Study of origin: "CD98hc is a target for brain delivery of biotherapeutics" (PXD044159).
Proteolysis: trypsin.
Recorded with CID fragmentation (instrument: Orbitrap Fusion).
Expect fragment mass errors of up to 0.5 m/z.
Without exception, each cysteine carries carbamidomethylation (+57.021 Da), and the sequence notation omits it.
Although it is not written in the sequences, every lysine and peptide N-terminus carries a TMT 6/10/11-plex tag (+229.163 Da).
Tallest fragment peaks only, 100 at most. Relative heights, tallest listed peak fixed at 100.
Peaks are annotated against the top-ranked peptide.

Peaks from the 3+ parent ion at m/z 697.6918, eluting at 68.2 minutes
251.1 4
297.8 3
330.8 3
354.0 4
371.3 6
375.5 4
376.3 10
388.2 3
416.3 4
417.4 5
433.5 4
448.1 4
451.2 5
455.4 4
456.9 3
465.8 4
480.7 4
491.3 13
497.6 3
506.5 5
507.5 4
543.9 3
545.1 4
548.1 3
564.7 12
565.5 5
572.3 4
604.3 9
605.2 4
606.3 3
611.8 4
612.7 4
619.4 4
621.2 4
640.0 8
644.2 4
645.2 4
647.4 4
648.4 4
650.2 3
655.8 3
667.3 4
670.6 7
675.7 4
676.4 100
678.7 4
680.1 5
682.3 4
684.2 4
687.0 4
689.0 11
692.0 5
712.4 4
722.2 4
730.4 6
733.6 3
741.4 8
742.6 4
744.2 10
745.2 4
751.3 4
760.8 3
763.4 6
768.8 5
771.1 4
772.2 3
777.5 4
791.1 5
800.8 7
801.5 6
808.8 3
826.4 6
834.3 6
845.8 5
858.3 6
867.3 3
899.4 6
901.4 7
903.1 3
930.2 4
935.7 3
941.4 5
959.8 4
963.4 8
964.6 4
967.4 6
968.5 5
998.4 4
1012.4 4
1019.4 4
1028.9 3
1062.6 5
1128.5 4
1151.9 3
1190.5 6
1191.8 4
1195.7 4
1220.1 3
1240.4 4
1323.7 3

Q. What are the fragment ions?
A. 376.3 (y1 +K), 491.3 (y2 +D), 604.3 (y3 +L), 741.4 (y4 +H), 901.4 (y5 +C), 1128.5 (y7 +VQ), 564.7 (y7++), 650.2 (b4), 763.4 (b5 +L), 963.4 (b7 +AE), 1062.6 (b8 +V), 1190.5 (b9 +Q), 744.2 (b11++ +CH), 388.2 (a2), 605.2 (y3 iso1), 964.6 (b7 iso1)

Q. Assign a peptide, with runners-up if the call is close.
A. GEM(ox)SLAEVQCHLDK
Confidence: confident
Next best: none

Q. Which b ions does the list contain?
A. b4, b5, b7, b8, b9 and b11.